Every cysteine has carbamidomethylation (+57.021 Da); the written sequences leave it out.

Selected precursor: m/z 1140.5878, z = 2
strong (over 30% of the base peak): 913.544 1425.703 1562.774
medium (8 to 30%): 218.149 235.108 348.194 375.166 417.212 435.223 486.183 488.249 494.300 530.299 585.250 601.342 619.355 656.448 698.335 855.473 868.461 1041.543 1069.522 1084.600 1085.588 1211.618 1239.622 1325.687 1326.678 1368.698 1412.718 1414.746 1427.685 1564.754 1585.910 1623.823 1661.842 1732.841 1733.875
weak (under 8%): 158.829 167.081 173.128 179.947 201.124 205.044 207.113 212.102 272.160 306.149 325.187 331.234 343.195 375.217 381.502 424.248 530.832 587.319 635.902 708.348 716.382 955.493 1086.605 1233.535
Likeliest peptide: AYISIAVHGEGLNSPNYYLAK 99%
Modifications: none
Formula: C105H158N26O31
Error: +1.1 ppm
Explained intensity: 60%
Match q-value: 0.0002
Source protein: Cytochrome b-c1 complex reductase subunit, mitochondrial (COR1, A0A1D8PP59)
Position in protein: 243-263
Species: Candida albicans
Residues the ladder does not order: A1-Y2, G11-L12, P15-N16, A20-K21
Fragment annotation: 201.12 (y2-NH3); 207.11 (a2); 212.10 (internal PN); 218.15 (y2); 235.11 (b2); 272.16 (internal SIA); 331.23 (y3); 348.19 (b3); 375.17 (internal PNY); 417.21 (b4-H2O); 435.22 (b4); 494.30 (y4); 530.30 (b5-H2O); 601.34 (b6-H2O); 619.36 (b6); 698.34 (b14-NH3²⁺); 855.47 (b8); 868.46 (y7); 955.49 (y8); 1041.54 (b10); 1069.52 (y9); 1211.62 (b12); 1239.62 (y11); 1325.69 (b13); 1368.70 (y12); 1412.72 (b14); 1425.70 (y13); 1562.77 (y14); 1623.82 (b16); 1661.84 (y15); 1732.84 (y16)

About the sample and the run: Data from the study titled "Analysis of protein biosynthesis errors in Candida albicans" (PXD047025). The sample was taken from Candida albicans. Sample details: strain: T0; genotype: wild type; material: cells; medium: YPD; time: exponential phase (OD 1.0-1.5). enzyme=trypsin. Instrument used: Q Exactive.